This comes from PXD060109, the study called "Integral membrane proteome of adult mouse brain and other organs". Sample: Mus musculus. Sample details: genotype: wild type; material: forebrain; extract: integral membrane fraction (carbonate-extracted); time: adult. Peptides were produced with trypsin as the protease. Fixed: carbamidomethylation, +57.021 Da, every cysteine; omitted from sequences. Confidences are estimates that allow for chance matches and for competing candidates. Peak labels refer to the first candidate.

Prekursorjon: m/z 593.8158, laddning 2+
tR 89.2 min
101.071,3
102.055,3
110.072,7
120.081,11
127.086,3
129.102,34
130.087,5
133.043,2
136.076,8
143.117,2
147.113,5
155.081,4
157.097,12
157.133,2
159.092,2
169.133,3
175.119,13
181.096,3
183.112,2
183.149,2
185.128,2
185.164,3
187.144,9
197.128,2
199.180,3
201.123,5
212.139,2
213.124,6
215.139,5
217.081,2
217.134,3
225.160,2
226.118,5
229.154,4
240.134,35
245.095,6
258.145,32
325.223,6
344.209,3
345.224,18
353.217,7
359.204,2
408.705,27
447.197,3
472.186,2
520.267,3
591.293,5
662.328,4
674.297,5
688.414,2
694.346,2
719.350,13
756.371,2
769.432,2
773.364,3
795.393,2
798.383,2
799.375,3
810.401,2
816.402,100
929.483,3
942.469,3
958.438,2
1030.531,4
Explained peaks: 127.086: internal-PG-CO, 129.102: a2, 155.081: internal-PG, 157.097: b2, 175.119: y1, 183.112: internal-VT-H2O, 187.144: internal-TL-CO, 197.128: internal-TL-H2O, 201.123: internal-VT, 215.139: internal-TL, 226.118: internal-PGA, 240.134: b3-H2O, 258.145: b3, 345.224: y3, 353.217: b4-H2O, 408.705: y8^2, 472.186: internal-PGAMD, 591.293: y5, 662.328: y6, 719.350: y7, 799.375: y8-NH3, 816.402: y8, 929.483: y9, 1030.531: y10
Ranked matches:
* GVTLPGAMDGIR (0.99)
Modifications: none
Chemical formula: C50H87N15O16S
Calculated monoisotopic mass: 1185.6176 Da
Share of listed intensity explained: 72%
Backbone bonds with an ion: 8 of 11
Protein match: Sodium-dependent dopamine transporter (Slc6a3, Q61327)
Position in protein: 283-294
Residues the ladder does not order: G1-V2, M8-D9, G10-I11